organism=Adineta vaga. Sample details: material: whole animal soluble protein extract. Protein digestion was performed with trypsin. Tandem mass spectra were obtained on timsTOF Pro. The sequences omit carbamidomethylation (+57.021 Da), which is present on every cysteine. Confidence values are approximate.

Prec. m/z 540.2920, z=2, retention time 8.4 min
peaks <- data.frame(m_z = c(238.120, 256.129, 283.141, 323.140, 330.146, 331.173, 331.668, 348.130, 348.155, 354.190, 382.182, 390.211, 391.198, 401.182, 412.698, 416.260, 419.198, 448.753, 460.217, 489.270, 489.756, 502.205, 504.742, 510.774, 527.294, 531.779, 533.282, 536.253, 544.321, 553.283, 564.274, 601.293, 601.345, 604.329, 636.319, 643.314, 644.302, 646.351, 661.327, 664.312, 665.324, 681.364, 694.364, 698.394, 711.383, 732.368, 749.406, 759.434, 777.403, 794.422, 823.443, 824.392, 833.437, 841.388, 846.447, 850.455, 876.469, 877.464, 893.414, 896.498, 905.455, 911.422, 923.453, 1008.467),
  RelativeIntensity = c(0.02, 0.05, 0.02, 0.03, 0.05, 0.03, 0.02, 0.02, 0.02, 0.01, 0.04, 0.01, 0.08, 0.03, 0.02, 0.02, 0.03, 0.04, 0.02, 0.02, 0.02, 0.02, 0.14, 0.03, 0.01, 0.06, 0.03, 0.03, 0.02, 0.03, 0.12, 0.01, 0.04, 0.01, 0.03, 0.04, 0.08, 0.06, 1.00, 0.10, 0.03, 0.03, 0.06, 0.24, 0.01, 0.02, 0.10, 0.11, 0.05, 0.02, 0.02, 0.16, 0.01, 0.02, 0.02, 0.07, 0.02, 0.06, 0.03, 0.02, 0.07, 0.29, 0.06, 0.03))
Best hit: (pyro)-QNRPGQIQR (confidence 0.99)
Formula: C44H74N18O14
Precursor mass error: +5.8 ppm
Neutral mass: 1078.569 Da
Peak identities: 416.260: y3, 544.321: y4, 601.345: y5, 698.394: y6, 382.182: b3, 536.253: b5, 664.312: b6, 777.403: b7, 905.455: b8, 527.294: y4-NH3, 681.364: y6-NH3, 354.190: a3, 636.319: a6, 749.406: a7, 877.464: a8, 531.779: parent-NH3²⁺